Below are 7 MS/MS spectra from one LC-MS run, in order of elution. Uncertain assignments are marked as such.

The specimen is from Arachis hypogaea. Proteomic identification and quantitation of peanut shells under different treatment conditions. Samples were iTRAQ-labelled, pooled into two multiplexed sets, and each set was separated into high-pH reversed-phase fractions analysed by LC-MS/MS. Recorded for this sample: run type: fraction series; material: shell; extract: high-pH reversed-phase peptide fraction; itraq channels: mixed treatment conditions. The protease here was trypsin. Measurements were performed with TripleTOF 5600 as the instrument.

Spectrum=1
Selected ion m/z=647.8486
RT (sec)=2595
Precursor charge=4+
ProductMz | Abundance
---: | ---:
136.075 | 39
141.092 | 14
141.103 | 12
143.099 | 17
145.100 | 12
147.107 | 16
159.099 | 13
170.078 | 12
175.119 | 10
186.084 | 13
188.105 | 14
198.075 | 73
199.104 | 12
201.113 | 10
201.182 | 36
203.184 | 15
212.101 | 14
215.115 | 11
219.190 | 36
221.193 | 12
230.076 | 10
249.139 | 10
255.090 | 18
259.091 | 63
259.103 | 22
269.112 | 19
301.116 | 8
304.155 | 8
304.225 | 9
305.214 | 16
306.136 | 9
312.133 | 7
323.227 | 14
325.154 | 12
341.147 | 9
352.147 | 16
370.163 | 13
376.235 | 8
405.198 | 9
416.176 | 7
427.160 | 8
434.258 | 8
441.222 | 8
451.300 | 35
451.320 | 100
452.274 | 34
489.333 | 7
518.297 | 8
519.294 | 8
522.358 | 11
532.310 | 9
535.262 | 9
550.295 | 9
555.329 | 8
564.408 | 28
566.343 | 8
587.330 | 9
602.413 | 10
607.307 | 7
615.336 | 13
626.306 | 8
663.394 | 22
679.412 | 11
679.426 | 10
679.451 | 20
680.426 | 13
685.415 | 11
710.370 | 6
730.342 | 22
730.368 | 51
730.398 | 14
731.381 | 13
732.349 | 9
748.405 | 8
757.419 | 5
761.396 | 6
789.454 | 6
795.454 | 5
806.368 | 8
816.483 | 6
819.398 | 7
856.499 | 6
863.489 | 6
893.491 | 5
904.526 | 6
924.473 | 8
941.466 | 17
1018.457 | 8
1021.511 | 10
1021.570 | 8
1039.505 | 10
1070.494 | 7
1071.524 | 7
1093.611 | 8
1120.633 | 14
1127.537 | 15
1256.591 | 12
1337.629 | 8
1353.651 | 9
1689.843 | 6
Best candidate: (+304.21)-FYDPNEGQVLLDNVDIK(+304.21) via the M+1 peak
P(correct): 0.80
Alternative assignments: (+304.21)-FYDPNEGQVLLDN(+0.98)VDIK(+304.21) [0.10]; (+304.21)-FYDPNEGQ(+0.98)VLLDNVDIK(+304.21) [0.05]
Deamidation and a 13C precursor both add about 1 Da.
Peak assignments (best match): y1 +K(+304.21) at 451.320, y2 +I at 564.408, y3 +D at 679.426, y7 at 1120.633, b1 +(+304.21)-F at 452.274, b2 +Y at 615.336, b3 +D at 730.368, b5 +PN at 941.466, b6 +E at 1070.494, b7 +G at 1127.537, b9-17 at 1337.629, imm. Y at 136.075, tag ion at 305.214, y3 iso1 at 680.426

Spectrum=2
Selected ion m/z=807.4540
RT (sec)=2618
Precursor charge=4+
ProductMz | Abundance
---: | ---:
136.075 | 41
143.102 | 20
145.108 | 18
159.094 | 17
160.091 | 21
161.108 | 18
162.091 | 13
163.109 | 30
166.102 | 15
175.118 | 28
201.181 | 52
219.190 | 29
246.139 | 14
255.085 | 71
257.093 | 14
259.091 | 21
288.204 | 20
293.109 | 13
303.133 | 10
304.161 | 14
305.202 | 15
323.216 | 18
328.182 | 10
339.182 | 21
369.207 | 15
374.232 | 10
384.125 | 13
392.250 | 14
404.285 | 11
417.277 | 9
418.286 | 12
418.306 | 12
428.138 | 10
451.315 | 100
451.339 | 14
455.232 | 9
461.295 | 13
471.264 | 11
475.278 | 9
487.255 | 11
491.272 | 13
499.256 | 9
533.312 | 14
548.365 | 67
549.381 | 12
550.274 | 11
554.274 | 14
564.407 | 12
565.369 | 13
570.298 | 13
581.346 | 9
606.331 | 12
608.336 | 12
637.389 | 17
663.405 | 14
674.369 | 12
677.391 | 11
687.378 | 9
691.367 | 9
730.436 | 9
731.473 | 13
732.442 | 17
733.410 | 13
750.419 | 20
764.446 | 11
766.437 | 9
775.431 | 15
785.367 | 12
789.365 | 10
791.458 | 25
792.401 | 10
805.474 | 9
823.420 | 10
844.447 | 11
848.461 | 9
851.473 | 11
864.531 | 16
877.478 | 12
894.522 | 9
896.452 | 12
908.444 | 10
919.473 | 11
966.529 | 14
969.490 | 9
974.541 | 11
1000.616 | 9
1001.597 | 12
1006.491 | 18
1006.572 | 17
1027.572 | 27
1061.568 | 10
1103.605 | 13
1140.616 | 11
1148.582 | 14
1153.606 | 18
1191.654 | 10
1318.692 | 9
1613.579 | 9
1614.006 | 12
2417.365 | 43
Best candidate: (+304.21)-IRANERFAVYIVLPM(+15.99)WPEGDPK(+304.21) via the M+1 peak
P(correct): 0.25
Alternative assignments: another sequence or form [0.75]
Peak assignments: y1 +K(+304.21) at 451.315, y2 +P at 548.365, y3 +D at 663.405, y12^2 at 851.473, b1 +(+304.21)-I at 418.286, b3^2 +RA at 323.216, b16^2 at 1140.616, b6-17 at 1027.572, imm. Y at 136.075, imm. W at 159.094

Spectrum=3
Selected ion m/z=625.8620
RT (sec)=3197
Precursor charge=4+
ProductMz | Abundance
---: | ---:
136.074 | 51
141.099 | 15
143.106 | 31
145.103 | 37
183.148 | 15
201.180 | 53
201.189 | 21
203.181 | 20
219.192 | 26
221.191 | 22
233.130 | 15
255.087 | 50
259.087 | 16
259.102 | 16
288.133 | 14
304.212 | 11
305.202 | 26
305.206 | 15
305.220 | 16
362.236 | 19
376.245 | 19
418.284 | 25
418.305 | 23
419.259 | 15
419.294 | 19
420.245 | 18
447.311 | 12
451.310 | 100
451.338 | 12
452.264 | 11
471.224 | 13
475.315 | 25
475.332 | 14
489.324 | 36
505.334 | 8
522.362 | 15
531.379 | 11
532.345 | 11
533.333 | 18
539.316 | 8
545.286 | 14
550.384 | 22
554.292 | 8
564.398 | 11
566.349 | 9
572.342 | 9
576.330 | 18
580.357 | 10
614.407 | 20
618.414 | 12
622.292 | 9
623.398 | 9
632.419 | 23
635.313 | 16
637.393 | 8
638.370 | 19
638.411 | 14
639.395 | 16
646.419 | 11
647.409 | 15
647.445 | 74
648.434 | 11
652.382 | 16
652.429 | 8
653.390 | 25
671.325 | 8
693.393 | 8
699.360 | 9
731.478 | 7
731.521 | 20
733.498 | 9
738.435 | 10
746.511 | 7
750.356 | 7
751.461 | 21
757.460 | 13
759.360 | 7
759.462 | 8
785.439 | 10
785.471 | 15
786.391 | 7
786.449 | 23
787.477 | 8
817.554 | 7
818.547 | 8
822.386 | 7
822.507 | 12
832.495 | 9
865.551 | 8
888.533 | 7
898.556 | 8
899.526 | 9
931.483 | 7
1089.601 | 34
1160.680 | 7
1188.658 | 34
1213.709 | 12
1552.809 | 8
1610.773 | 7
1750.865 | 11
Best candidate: (+304.21)-GLYFLSN(+0.98)LDQNIAVPVK(+304.21)
P(correct): 0.40
Alternative assignments: (+304.21)-GLYFLSNLDQN(+0.98)IAVPVK(+304.21) [0.25]; (+304.21)-GLYFLSNLDQNIAVPVK(+304.21) via the M+1 peak [0.20]; (+304.21)-GLYFLSNLDQ(+0.98)NIAVPVK(+304.21) [0.05]
Deamidation and a 13C precursor both add about 1 Da.
Peak assignments (best match): y1 +K(+304.21) at 451.310, y2 +V at 550.384, y3 +P at 647.445, y4 +V at 746.511, y5 +A at 817.554, b1 +(+304.21)-G at 362.236, b2 +L at 475.315, b3 +Y at 638.370, b4 +F at 785.439, b11-18 at 1552.809, imm. Y at 136.074

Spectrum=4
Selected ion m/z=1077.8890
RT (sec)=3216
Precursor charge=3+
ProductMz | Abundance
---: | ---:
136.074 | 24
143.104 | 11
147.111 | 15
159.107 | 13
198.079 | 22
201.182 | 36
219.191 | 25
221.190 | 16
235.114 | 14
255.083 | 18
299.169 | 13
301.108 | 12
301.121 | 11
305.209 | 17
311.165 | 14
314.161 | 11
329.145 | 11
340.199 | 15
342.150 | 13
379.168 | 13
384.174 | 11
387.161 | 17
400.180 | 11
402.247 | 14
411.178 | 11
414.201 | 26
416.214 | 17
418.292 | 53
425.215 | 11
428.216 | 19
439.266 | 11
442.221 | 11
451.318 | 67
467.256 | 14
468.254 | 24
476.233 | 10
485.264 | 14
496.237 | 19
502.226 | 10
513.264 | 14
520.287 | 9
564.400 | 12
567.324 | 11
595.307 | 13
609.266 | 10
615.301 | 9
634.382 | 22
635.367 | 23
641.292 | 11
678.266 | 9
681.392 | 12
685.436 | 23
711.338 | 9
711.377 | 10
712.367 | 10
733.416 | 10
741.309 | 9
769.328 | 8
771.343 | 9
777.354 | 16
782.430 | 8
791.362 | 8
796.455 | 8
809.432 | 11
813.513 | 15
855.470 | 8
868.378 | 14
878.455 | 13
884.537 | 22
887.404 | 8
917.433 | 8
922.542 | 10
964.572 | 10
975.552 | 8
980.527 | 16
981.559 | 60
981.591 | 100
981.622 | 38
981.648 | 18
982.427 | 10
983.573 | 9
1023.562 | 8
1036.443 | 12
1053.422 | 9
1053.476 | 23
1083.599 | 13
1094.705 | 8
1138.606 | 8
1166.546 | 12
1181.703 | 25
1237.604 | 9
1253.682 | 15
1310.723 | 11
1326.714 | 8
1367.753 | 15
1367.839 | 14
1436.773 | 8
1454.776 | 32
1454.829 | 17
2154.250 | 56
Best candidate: LANDVVPGYSFGC(+57.02)VNAISGESIPAQGLLGLGR
P(correct): 0.90
Alternative assignments: none
Peak assignments: y4 at 402.247, y7 +GLL at 685.436, y9 +AQ at 884.537, y10 +P at 981.591, y12 +SI at 1181.703, y13 +E at 1310.723, y14 +G at 1367.753, y15 +S at 1454.776, b3 +LAN at 299.169, b4 +D at 414.201, b5 +V at 513.264, y8-17 at 796.455, y10-17 at 964.572, y15-18 at 1436.773, b5-17 at 496.237, b6-17 at 595.307, internal-NDV at 329.145, internal-ANDV at 400.180, internal-NDVV at 428.216, internal-PGYSFG at 609.266, imm. Y at 136.074

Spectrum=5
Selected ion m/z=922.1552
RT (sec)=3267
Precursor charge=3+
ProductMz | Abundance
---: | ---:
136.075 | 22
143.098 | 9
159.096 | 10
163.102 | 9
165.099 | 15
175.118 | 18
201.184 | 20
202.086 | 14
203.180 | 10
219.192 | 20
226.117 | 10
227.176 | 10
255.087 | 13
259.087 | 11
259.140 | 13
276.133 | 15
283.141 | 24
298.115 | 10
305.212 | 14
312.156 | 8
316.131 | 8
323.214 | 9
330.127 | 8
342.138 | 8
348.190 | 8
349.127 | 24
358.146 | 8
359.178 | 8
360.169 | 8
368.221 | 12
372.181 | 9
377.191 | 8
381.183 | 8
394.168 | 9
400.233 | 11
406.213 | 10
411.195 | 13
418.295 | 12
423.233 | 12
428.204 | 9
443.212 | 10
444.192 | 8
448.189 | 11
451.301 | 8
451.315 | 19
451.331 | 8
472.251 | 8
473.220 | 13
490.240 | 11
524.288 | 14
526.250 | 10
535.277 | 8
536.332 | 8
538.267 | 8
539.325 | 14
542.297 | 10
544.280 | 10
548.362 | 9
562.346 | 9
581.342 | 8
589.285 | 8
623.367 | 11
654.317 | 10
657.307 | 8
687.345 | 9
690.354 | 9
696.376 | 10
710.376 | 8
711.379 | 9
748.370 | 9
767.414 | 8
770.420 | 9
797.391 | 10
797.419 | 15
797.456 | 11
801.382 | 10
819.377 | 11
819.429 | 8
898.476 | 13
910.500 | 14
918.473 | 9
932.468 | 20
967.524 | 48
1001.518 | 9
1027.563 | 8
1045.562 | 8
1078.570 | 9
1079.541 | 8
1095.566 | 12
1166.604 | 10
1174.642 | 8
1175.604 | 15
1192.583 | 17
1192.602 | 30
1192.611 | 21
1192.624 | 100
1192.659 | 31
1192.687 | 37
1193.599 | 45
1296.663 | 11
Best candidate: FQTLEEAIILNNSVPQGLSSSIFTR
P(correct): 0.99
Alternative assignments: none
Peak assignments: y1 +R at 175.118, y3 +FT at 423.233, y6 +SSI at 710.376, y7 +S at 797.419, y8 +L at 910.500, y9 +G at 967.524, y10 +Q at 1095.566, y11 +P at 1192.624, b2 +FQ at 276.133, b7 at 819.377, b8 +I at 932.468, b9 +I at 1045.562, y2-17 at 259.140, y3-17 at 406.213, y10-17 at 1078.570, y11-18 at 1174.642, y11-17 at 1175.604, b3-18 at 359.178, b4-18 at 472.251, b7-18 at 801.382, b9-18 at 1027.563, internal-PQG at 283.141, internal-EEA at 330.127, internal-SIF at 348.190, internal-LEEA at 443.212, internal-TLEE at 473.220

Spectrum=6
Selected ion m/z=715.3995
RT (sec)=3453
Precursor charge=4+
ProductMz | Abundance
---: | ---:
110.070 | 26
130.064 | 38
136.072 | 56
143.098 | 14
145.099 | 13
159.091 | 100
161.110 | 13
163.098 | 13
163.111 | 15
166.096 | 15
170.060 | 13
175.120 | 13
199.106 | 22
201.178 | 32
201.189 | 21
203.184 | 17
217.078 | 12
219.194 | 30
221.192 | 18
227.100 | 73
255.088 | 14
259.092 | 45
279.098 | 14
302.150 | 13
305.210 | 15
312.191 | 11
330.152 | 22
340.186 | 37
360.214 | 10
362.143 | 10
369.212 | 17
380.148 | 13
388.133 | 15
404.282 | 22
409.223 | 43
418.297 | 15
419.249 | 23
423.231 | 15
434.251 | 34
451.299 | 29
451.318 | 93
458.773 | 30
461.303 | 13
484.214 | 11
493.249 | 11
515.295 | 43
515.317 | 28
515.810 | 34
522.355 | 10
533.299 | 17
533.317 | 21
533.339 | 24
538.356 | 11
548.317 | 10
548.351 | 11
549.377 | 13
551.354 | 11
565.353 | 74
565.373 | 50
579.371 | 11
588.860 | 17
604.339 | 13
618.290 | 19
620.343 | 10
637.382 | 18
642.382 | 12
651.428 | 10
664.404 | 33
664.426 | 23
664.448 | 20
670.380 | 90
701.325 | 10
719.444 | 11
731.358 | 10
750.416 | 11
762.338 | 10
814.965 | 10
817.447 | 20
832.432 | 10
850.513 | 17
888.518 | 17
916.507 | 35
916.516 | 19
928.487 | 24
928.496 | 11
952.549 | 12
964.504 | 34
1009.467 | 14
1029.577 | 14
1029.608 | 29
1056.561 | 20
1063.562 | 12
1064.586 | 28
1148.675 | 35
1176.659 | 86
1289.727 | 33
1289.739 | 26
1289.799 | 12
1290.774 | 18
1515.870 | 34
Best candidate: (+304.21)-EVHFVLFLPEIYDTWVNK(+304.21) via the M+1 peak
P(correct): 0.99
Alternative assignments: none
Peak assignments: y1 +K(+304.21) at 451.318, y2 +N at 565.353, y3 +V at 664.426, y4 +W at 850.513, b1 +(+304.21)-E at 434.251, b2 +V at 533.317, b3 +H at 670.380, b4 +F at 817.447, b4^2 at 409.223, b5 +V at 916.516, b6 +L at 1029.608, b7 +F at 1176.659, b8 +L at 1289.739, b10 +PE at 1515.870, b11^2 +I at 814.965, b2-18 at 515.317, a3 at 642.382, a5 at 888.518, a7 at 1148.675, internal-LPE at 340.186, imm. H at 110.070, imm. W at 159.091, tag ion at 305.210

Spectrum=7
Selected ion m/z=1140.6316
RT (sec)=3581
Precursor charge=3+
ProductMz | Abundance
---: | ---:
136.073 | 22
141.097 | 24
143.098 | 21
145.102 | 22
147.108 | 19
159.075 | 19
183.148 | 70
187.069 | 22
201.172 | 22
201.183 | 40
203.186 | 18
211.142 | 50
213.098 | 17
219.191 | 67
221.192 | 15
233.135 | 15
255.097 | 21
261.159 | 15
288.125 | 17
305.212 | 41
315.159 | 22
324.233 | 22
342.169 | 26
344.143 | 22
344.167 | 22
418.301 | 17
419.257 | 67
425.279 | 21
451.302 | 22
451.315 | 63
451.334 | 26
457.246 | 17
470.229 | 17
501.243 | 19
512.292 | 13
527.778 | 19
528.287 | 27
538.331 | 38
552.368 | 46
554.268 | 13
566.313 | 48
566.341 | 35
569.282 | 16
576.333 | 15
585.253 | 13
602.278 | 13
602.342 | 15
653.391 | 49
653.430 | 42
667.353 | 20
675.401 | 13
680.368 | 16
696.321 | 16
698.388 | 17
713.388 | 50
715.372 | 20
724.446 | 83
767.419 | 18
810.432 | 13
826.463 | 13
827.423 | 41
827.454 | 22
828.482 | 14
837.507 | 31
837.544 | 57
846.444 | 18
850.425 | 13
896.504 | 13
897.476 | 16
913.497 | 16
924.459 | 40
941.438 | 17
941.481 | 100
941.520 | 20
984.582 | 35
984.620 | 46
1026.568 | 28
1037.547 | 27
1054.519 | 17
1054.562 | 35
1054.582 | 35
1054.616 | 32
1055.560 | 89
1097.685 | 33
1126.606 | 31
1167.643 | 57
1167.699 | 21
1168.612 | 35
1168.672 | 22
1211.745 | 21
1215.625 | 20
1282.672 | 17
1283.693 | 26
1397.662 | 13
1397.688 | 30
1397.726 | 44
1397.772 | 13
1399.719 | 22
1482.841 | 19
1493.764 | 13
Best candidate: (+304.21)-NFFNNLLN(+0.98)DLPILTGESNLFIATTK(+304.21) via the M+1 peak
P(correct): 0.85
Alternative assignments: another sequence or form [0.15]
Peak assignments: y1 +K(+304.21) at 451.315, y2 +T at 552.368, y4 +AT at 724.446, y5 +I at 837.544, y6 +F at 984.620, y7 +L at 1097.685, y8 +N at 1211.745, y18^2 at 1126.606, b1 +(+304.21)-N at 419.257, b2 +F at 566.313, b3 +F at 713.388, b4 +N at 827.423, b5 +N at 941.481, b6 +L at 1054.562, b7 +L at 1167.643, b8 +N(+0.98) at 1282.672, b9 +D at 1397.688, b5-17 at 924.459, b6-17 at 1037.547, b10-17 at 1493.764, a2 at 538.331, a6 at 1026.568, internal-LN(+0.98)D at 344.143, tag ion at 305.212, b6 iso1 at 1055.560